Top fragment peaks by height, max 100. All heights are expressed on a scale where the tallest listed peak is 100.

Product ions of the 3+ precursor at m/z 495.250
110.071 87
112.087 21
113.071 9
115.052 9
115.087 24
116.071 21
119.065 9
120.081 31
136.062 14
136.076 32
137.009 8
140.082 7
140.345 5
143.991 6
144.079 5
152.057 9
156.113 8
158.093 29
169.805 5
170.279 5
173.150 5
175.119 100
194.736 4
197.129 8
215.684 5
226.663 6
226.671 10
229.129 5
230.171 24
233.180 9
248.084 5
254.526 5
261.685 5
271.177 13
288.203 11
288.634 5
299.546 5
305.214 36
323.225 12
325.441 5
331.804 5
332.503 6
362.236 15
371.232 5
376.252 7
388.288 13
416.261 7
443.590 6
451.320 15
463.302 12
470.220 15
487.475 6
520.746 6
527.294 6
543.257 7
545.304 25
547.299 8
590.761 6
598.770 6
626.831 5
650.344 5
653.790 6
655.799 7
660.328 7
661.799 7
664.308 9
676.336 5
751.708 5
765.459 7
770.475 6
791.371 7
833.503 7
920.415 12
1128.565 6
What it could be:
1. [TMTpro]-CREMDEQIR - very strong
Chemical formula: C53[13C]7H103N17[15N]2O20S2 | Monoisotopic mass: 1482.7244 Da | Bond coverage: 7 of 8 | Order taken from the database: C1-R2
Interpreted peaks: [(175.119, "y1 +R"), (288.203, "y2 +I"), (416.261, "y3 +Q"), (545.304, "y4 +E"), (660.328, "y5 +D"), (791.371, "y6 +M"), (920.415, "y7 +E"), (470.220, "b5^2+"), (598.770, "b7^2+ +EQ"), (158.093, "y1-NH3"), (271.177, "y2-NH3"), (527.294, "y4-H2O"), (547.299, "b2-NH3"), (676.336, "b3-NH3"), (112.087, "imm(R-NH3)"), (305.214, "whole tag")]

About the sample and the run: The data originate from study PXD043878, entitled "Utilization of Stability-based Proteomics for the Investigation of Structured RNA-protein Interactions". Sample origin: Homo sapiens. Sample details: strain: LNCaP; material: nuclear lysate. Proteolysis: trypsin. Fragmentation was carried out by HCD, with Orbitrap Exploris 480 as the instrument.